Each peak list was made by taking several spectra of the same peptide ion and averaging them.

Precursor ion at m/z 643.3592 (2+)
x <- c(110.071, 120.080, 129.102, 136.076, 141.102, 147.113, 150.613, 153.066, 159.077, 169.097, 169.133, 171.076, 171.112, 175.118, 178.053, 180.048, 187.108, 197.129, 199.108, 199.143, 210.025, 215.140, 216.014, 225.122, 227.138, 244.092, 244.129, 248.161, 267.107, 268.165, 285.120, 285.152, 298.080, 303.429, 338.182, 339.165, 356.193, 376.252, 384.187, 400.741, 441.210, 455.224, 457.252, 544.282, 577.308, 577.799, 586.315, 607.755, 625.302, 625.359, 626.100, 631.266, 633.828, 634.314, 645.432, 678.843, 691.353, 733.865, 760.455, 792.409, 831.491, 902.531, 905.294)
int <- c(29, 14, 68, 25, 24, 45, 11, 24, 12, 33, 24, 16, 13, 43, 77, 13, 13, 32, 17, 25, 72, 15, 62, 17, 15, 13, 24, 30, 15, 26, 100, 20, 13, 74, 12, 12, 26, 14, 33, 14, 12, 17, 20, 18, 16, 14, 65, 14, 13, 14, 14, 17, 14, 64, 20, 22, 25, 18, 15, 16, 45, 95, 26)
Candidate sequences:
1. [Acetyl]-AGNVAADGVIKTK (0.99)
PTMs: acetylation on the N-terminus
Formula: C55H96N16O19
Cleavages seen: 9 of 12
Ions assigned: 147.113 [y1], 248.161 [y2], 376.252 [y3], 645.432 [y6], 760.455 [y7], 831.491 [y8], 902.531 [y9], 171.076 [b2], 285.120 [b3], 384.187 [b4], 455.224 [b5], 129.102 [y1-H2O], 153.066 [b2-H2O], 267.107 [b3-H2O], 356.193 [a4], 244.092 [internal ADG], 285.152 [internal NVA]

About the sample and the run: The origin of the sample is Escherichia coli. Method used for fragmentation: HCD.